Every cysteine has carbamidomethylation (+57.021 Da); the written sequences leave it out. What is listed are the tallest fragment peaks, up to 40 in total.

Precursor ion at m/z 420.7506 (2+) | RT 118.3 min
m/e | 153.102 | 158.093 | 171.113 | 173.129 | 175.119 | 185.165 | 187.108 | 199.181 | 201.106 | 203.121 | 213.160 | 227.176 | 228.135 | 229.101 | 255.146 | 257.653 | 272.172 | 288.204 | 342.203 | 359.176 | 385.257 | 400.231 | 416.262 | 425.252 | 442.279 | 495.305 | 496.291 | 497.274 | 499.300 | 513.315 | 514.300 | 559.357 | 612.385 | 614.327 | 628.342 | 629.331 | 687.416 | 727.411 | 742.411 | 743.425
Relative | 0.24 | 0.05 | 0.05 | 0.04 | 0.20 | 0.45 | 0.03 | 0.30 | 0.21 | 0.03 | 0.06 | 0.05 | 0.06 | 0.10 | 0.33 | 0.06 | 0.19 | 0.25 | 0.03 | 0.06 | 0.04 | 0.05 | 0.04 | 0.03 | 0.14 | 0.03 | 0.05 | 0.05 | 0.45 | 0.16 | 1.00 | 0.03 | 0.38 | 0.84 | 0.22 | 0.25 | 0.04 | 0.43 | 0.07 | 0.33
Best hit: ILDVQPR
Reliability: 99%
Molecular formula: C37H65N11O11; Calculated mass: 839.4865 Da; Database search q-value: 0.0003; Source protein: ATP synthase subunit b-delta (atpFH, P9WPV3); Position in protein: 302-308; Organism: Mycobacterium tuberculosis; Measured neutral mass: 839.487 Da; Residues the ladder does not order: none
Fragment ions: y1 (175.119); y2 (272.172); y3 (400.231); y4 (499.300); y5 (614.327); y6 (727.411); b2 (227.176); b3 (342.203); y1-NH3 (158.093); y2-NH3 (255.146); a2 (199.181)

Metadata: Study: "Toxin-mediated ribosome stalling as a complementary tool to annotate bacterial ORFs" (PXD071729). The sample material stems from Mycobacterium tuberculosis H37Rv. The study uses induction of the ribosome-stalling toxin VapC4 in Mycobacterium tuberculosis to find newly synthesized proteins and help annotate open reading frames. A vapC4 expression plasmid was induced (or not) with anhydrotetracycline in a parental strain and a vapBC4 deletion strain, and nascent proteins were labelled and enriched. Enzymatic digestion was performed using trypsin. The mass spectrometer used for acquisition was Orbitrap Eclipse.